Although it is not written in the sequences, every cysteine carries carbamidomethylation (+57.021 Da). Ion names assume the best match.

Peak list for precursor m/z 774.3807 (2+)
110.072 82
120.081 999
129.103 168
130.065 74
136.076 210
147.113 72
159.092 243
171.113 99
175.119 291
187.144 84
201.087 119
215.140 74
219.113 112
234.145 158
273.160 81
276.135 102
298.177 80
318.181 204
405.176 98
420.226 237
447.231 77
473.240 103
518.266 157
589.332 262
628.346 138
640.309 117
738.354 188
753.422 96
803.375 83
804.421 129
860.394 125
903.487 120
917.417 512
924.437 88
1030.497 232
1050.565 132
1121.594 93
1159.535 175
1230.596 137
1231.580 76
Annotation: y1 +K 147.113 | y2 +S 234.145 | y3 +W 420.226 | y5 +GY 640.309 | y6 +Y 803.375 | y7 +G 860.394 | y8 +G 917.417 | y9 +L 1030.497 | y10 +E 1159.535 | y11 +A 1230.596 | b2 +LG 171.113 | b3 +F 318.181 | b5 +AE 518.266 | y1-H2O 129.103 | internal AE 201.087 | internal FA 219.113 | internal GFA 276.135 | internal GFAE 405.176 | imm(F) 120.081 | imm(Y) 136.076 | imm(W) 159.092
Suggested sequence: LGFAELGGYGYWSK (prob. 99%)
Modified residues: none
Formula: C75H102N16O20
Monoisotopic mass: 1546.7456 Da
Error: +0.8 ppm
Explained intensity: 66%
Bond coverage: 11 of 13
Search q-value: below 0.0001
Residues the ladder does not order: L1-G2, G10-Y11

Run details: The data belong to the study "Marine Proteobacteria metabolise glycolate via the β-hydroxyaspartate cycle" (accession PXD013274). The sample under study is from Paracoccus denitrificans PD1222. Experimental condition: strain: PD1222; material: cells; time: mid-exponential phase; extract: SDS lysate, tryptic peptides (SP3). The digest was prepared with trypsin. Spectra were acquired on Q Exactive.